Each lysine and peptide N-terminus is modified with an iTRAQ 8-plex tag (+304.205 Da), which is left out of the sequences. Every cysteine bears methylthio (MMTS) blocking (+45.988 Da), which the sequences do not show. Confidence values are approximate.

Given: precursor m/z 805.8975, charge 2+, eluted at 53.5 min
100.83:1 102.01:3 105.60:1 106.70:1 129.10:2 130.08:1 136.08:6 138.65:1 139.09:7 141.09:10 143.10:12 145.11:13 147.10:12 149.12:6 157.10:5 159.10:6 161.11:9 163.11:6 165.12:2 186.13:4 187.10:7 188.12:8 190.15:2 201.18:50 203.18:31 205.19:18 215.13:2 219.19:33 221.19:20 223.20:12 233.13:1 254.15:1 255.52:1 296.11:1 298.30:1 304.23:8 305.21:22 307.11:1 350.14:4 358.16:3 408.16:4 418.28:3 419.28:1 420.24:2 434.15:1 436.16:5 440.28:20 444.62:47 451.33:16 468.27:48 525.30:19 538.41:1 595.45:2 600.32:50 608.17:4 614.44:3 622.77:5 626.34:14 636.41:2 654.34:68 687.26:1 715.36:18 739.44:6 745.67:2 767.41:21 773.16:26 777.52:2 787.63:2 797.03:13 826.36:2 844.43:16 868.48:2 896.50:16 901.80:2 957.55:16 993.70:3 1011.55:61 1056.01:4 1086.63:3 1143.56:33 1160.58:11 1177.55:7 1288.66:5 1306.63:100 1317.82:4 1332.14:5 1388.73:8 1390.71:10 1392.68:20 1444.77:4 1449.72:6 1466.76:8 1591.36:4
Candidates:
1. YGEIEDCK [99%]
PTMs: only the fixed ones; Calculated monoisotopic mass: 1609.7941 Da
Interpreted peaks: imm. Y at 136.08; a1 at 440.28; y1 at 451.33; b1 at 468.27; b2 at 525.30; y2 at 600.32; a3 at 626.34; b3 at 654.34; y3 at 715.36; a4 at 739.44; b4 at 767.41; prec-H2O++ at 797.03; y4-H2O at 826.36; y4 at 844.43; a5 at 868.48; b5 at 896.50; y5 at 957.55; b6 at 1011.55; y6 at 1086.63; y7 at 1143.56; b7 at 1160.58

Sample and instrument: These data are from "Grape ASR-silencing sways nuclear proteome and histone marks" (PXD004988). The sample analysed here came from Vitis vinifera. Conditions of this sample: strain: 41B embryogenic cell line; material: nuclei of embryogenic suspension cells; medium: half-strength MS medium with glycerol, maltose and naphthoxyacetic acid; extract: NaCl fraction (nucleosolic proteins); itraq mix: wild type (4 channels) and VvMSA-RNAi (4 channels). Peptides were generated by digestion with trypsin. Instrument used: LTQ Orbitrap Velos. Fragments were measured at unit resolution, so match them within 0.5 m/z.